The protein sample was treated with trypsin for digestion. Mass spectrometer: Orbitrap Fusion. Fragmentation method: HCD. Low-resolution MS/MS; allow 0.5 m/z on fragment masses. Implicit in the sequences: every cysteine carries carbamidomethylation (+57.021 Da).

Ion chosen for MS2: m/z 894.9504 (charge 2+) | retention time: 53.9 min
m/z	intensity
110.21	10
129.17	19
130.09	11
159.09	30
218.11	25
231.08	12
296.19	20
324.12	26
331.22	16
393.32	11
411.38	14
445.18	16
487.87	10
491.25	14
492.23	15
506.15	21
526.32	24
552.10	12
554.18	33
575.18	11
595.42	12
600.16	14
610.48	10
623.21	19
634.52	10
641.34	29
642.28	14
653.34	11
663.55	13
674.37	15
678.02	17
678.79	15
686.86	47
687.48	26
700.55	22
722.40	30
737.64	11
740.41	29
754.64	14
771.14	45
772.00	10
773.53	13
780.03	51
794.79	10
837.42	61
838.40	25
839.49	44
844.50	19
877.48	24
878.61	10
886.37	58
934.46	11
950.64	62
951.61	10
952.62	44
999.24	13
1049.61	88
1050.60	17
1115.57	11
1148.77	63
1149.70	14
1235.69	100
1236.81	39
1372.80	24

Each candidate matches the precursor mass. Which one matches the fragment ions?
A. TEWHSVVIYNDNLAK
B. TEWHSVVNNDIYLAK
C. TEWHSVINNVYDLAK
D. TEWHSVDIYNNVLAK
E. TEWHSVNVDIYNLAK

Result: A, TEWHSVVIYNDNLAK.

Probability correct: 99%
Ions assigned:
218.11  y2
331.22  y3
674.37  y6
837.42  y7
950.64  y8
1049.61  y9
1148.77  y10
575.18  y10++
1235.69  y11
1372.80  y12
686.86  y12++
780.03  y13++
844.50  y14++
231.08  b2
554.18  b4
641.34  b5
740.41  b6
839.49  b7
952.62  b8
1115.57  b9
129.17  y1-H2O
771.14  y13-H2O++
722.40  b6-H2O
934.46  b8-H2O
526.32  a4
886.37  p-H2O++
110.21  imm H
159.09  imm W
642.28  b5 isotope
838.40  y7 isotope
951.61  y8 isotope
1050.60  y9 isotope
1149.70  y10 isotope
1236.81  y11 isotope